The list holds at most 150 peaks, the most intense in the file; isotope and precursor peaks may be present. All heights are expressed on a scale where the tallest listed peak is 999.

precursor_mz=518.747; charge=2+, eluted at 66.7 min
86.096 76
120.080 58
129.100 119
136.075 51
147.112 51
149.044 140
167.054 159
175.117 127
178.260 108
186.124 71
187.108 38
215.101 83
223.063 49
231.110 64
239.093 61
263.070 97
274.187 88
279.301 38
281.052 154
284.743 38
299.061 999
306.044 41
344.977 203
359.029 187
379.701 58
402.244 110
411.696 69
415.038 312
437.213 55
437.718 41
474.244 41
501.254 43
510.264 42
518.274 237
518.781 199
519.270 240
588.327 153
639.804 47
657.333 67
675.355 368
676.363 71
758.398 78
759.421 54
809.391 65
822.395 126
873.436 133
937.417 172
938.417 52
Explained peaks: 175.12 y1, 274.19 y2, 402.24 y3, 588.33 y4, 675.36 y5, 822.40 y6, 411.70 y6++, 937.42 y7, 215.10 b2, 657.33 y5-H2O, 379.70 y6-CH4SO++, 187.11 a2, 676.36 y5 M+1, 938.42 y7 M+1
ID: VDM(ox)SWQVR
Estimated confidence: 0.99
Modified residues: oxidation on M3 | Formula: C44H69N13O14S | Monoisotopic mass: 1035.4808 Da

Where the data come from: Sample conditions: organism: Saccharomyces cerevisiae. The protein sample was treated with trypsin for digestion. The experiment used HCD for fragmentation.